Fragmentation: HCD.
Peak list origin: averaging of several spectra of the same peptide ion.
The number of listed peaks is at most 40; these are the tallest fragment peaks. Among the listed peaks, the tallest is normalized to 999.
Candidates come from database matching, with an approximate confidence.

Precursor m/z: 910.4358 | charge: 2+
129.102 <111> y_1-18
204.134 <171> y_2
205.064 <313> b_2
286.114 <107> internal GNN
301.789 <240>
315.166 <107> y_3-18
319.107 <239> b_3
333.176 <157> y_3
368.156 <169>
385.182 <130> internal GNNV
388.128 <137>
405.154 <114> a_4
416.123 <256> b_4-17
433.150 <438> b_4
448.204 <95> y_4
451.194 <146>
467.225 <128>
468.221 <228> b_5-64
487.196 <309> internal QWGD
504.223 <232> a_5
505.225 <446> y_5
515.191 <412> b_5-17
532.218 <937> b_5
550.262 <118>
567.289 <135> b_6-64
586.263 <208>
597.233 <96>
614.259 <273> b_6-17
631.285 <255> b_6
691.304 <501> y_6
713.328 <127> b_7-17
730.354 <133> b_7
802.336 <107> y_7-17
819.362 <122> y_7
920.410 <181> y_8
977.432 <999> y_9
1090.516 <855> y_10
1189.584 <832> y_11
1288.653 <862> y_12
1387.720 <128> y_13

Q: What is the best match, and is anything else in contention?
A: M(+15.99)GNNVVVLGTQWGDEGK
Posterior probability: 99%